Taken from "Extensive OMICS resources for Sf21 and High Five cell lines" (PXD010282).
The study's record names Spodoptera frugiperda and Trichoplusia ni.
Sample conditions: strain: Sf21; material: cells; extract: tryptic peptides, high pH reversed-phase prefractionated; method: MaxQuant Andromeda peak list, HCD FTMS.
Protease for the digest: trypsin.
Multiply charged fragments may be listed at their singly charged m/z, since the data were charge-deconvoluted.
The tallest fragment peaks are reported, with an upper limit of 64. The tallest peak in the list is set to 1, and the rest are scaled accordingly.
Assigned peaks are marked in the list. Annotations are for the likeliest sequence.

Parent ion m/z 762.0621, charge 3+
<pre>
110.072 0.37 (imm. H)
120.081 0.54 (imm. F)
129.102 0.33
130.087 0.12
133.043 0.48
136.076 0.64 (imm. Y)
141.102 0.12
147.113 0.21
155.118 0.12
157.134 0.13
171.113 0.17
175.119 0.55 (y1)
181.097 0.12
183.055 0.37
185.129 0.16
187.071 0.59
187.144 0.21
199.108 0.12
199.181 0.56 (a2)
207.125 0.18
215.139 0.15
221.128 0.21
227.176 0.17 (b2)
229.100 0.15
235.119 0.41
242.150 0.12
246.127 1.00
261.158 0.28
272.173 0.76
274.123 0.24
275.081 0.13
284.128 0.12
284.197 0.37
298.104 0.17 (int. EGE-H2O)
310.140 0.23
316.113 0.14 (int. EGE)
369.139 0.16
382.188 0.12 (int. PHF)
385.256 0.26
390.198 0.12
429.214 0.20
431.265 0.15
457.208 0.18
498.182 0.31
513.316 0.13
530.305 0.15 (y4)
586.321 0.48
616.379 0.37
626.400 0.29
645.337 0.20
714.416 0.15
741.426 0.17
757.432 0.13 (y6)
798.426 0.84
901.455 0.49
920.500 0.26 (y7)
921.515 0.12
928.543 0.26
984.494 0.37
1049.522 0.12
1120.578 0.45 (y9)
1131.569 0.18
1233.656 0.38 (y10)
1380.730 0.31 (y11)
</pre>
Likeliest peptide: ILQEGEPHFIAEYNIQQVR
Reliability: secure, 99%
Not ruled out: n/a
Elemental formula: C103H158N28O31
Error: -0.1 ppm
Bonds covered: 8 of 18
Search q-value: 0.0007
Measured neutral mass: 2283.164 Da
Order not shown by the fragments: Q3-H8, A11-E12, N14-I15, Q16-V18